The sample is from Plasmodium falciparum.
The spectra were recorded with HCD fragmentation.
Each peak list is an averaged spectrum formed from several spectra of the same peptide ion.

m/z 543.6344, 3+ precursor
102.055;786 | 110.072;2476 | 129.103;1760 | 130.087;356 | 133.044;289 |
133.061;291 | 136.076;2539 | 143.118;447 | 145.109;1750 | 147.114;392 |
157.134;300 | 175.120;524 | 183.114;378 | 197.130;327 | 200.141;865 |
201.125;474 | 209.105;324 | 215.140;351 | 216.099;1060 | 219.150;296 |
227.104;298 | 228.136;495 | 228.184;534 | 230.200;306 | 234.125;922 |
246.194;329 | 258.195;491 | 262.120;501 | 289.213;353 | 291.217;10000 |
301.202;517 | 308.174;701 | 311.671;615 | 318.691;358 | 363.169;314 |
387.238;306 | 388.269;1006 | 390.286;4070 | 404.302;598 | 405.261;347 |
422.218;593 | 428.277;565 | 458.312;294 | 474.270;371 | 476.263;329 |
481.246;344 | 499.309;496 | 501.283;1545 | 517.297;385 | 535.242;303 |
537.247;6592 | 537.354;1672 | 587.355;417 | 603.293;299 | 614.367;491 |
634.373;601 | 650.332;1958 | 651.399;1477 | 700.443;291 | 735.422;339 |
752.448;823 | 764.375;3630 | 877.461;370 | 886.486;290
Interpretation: (itraq4)-YNDINITNFVK(itraq4)
Match confidence: confident
Modified residues: an iTRAQ 4-plex tag on the N-terminus and an iTRAQ 4-plex tag on K11
Elemental formula: C69[13C]6H117N17[15N]2O21
Calculated mass: 1627.8813 Da
Matched intensity: 66%
Backbone bonds with an ion: 10 of 10
Ion assignments:
291.217: y1
537.247: b3
390.286: y2
764.375: b5
136.076: immonium Y
650.332: b4
145.109: whole tag
537.354: y3
651.399: y4
216.099: internal-TN
234.125: internal-NF-CO
200.141: internal-IN-CO
752.448: y5
308.174: b1
634.373: y4-NH3
422.218: b2
262.120: internal-NF
228.136: internal-IN
877.461: b6
215.140: internal-IT
735.422: y5-NH3
197.130: internal-IT-H2O
363.169: internal-TNF